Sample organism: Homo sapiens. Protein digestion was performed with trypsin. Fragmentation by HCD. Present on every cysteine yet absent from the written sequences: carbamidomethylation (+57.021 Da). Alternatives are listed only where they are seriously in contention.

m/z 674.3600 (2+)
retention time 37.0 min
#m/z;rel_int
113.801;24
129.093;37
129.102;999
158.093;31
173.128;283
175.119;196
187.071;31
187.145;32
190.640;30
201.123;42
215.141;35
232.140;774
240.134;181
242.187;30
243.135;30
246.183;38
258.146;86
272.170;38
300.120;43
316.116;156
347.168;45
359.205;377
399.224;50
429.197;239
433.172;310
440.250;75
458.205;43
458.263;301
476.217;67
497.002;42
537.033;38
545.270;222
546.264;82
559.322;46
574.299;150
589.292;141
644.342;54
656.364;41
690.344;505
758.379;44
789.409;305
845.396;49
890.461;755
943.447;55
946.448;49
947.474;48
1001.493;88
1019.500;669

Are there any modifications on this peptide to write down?
Modifications to report: none.

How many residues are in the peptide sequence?
Its length is 12 residues.

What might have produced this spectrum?
SLKETVTLEDGR
Conf.: near certain

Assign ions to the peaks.
y1 175.12
y2 232.14
y3 347.17
y4 476.22
y5 589.29
y6 690.34
y7 789.41
y8 890.46
y9 1019.50
y10^2 574.30
b2 201.12
b4 458.26
y1-NH3 158.09
y4-H2O 458.21
y9-H2O 1001.49
b4-H2O 440.25
a2 173.13
internal-TL-CO 187.15
internal-TL 215.14
internal-KE-H2O 240.13
internal-LK 242.19
internal-LE 243.14
internal-KE 258.15

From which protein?
Probable C-mannosyltransferase DPY19L4 (DPY19L4, Q7Z388), residues 448 to 459.

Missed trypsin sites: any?
Cleavage did not occur after K3; the total is 1.